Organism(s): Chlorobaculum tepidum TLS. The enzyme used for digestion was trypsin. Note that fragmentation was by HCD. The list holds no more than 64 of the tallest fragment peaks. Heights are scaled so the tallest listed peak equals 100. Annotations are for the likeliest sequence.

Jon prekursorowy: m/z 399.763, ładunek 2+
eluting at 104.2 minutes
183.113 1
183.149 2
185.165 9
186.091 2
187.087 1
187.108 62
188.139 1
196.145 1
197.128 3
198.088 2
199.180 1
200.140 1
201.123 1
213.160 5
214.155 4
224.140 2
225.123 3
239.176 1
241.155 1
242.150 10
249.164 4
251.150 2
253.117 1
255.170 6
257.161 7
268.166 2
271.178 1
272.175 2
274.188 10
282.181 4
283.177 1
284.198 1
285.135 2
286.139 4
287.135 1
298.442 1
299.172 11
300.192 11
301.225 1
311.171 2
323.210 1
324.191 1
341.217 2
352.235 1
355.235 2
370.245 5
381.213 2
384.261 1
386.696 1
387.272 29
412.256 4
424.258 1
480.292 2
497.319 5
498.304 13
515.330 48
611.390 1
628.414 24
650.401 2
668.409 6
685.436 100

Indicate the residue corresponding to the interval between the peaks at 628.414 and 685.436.
It works out to 57.022, which fits glycine (G) (residue mass 57.021).

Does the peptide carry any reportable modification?
No modifications to list.

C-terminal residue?
Arginine, symbol R.

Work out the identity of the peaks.
274.188 y2 +VR
387.272 y3 +L
515.330 y4 +Q
628.414 y5 +L
685.436 y6 +G
284.198 b3 +LGL
412.256 b4 +Q
257.161 y2-NH3
370.245 y3-NH3
497.319 y4-H2O
498.304 y4-NH3
611.390 y5-NH3
668.409 y6-NH3
384.261 a4
185.165 internal-LV-CO
213.160 internal-LV
214.155 internal-LQ-CO
242.150 internal-LQ
299.172 internal-GLQ
341.217 internal-QLV
355.235 internal-LQL

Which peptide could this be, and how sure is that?
LGLQLVR
Match confidence: very strong

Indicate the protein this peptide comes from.
Uncharacterized protein (CT1213, Q8KD42), residues 320 to 326.

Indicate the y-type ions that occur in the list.
y2, y3, y4, y5 and y6.